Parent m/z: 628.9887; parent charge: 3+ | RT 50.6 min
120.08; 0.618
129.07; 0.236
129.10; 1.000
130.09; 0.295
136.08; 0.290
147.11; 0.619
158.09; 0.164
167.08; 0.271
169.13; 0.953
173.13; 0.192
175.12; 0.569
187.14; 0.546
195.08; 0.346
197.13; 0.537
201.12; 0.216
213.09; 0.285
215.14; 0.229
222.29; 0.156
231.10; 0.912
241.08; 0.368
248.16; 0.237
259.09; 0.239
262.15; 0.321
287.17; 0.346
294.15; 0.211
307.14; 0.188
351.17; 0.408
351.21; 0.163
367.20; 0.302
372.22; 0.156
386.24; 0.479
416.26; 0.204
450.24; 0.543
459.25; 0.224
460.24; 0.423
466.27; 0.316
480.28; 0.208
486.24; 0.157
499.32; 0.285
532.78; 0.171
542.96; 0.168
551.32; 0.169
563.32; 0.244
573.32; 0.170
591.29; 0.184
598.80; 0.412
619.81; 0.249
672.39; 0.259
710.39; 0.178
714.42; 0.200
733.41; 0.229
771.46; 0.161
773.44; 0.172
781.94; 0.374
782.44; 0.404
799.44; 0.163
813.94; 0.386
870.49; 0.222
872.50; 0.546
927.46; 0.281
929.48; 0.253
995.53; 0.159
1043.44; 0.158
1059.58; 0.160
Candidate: EEPPRPLQNNFIVGM[Oxidation]K, probability 90%
Formula: C83H133N23O25S | Monoisotopic mass: 1883.9564 Da | Intensity explained: 43% | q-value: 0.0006 | Organism: Mus musculus | Measured neutral mass: 1883.944 Da | Order not shown by the fragments: P3-N10
Fragment assignments: 120.08 = imm(F) | 129.10 = y1-H2O | 130.09 = y1-NH3 | 147.11 = y1 | 231.10 = a2 | 241.08 = b2-H2O | 259.09 = b2 | 287.17 = y3-CH4SO | 294.15 = y2 | 351.17 = y3 | 351.21 = PPR internal | 386.24 = y4-CH4SO | 450.24 = y4 | 499.32 = y5-CH4SO | 542.96 = y14+++ | 563.32 = y5 | 591.29 = b5-H2O | 710.39 = y6 | 781.94 = y14-CH4SO++ | 782.44 = y14-CH4SO++ 13C | 813.94 = y14++ | 929.48 = b8-H2O

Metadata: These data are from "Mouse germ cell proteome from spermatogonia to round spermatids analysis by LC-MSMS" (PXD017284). This sample is of Mus musculus origin. Sample conditions: material: male germ cells; fraction: fraction 3. Enzymatic digestion was performed using trypsin. The instrument in this experiment was Q Exactive HF; ions were fragmented by HCD.